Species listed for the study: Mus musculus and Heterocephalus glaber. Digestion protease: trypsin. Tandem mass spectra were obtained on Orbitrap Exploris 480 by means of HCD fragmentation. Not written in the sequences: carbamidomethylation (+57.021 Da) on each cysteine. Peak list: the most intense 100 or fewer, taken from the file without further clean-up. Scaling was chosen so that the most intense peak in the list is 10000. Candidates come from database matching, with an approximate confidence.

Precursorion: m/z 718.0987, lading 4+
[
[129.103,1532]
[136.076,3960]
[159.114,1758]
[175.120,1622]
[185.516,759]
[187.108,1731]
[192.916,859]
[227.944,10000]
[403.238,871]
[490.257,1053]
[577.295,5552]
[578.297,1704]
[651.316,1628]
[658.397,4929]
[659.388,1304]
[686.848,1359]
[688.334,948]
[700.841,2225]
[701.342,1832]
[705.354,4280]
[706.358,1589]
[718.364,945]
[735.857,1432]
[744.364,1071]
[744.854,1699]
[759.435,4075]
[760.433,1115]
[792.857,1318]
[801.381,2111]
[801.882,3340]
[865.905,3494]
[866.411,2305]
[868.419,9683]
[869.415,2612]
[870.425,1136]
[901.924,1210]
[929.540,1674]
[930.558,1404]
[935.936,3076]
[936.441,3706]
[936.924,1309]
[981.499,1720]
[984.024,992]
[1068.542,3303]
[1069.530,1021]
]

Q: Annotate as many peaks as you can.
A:
ion	m/z
y(1) +R	175.120
y(3) +ID	403.238
y(4) +S	490.257
y(5) +S	577.295
y(6) +Q	705.354
y(7) +Y	868.419
y(8) +I	981.499
y(9) +S	1068.542
b(12)(2+)	651.316
b(13)(2+) +V	700.841
b(14)(2+) +S	744.364
b(15)(2+) +N	801.381
b(16)(2+) +E	865.905
y(6)-17	688.334
b(14)-17(2+)	735.857
b(15)-17(2+)	792.857
b(18)-18(2+)	935.936
int. VS-28	159.114
int. VS	187.108
imm. Y	136.076
y(5) M+1	578.297
b(13)(2+) M+1	701.342
y(6) M+1	706.358
b(15)(2+) M+1	801.882
b(16)(2+) M+1	866.411
y(7) M+1	869.415
y(7) M+2	870.425
b(18)-18(2+) M+1	936.441

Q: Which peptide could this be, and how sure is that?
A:
#1 KALDYVQDHSSGVSNEASIYQSSIDR (confident)

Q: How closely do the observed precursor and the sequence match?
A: We calculate m/z 718.0954, so the error is +4.6 ppm.